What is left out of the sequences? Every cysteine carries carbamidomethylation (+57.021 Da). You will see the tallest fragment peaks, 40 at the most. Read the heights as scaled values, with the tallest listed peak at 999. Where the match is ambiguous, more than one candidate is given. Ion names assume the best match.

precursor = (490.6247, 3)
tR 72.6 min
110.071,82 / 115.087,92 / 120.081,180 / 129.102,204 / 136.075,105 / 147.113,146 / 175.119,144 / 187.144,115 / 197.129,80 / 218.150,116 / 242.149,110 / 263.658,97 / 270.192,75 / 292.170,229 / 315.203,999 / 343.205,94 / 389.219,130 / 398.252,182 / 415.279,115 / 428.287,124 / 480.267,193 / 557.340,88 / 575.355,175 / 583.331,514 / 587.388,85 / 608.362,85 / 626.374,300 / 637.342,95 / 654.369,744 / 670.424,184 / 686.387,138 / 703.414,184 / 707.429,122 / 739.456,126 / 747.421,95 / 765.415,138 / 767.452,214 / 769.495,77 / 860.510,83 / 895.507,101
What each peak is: 147.113: y1 +K | 218.150: y2 +A | 315.203: y3 +P | 428.287: y4 +I | 575.355: y5 +F | 703.414: y6 +Q | 270.192: b2 +RI | 398.252: b3 +Q | 263.658: b4²⁺ +Q | 583.331: b5 +G | 292.170: b5²⁺ | 654.369: b6 +A | 767.452: b7 +L | 895.507: b8 +Q | 129.102: y1-H2O | 686.387: y6-NH3 | 637.342: b6-NH3 | 626.374: a6 | 739.456: a7 | 242.149: int. IQ | 389.219: int. LQF | 120.081: Imm-F
Interpretation: RIQQGALQFIPAK
ID confidence: 99%
Also possible: nothing close
Theoretical neutral mass: 1468.8514 Da | Error: +0.6 ppm | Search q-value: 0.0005 | From protein: 3-oxoacyl-[acyl-carrier-protein] reductase MabA (mabA, P9WGT3) | Residues: 197-209 | Protein's organism: Mycobacterium tuberculosis | Measured neutral mass: 1468.852 Da

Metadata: This one is from Mycobacterium tuberculosis H37Rv. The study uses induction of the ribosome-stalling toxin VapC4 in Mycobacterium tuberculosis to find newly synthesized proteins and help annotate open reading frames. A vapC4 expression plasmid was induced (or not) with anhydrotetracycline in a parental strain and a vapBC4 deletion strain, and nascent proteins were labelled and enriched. The protease used was trypsin. Mass spectrometer used: Orbitrap Eclipse.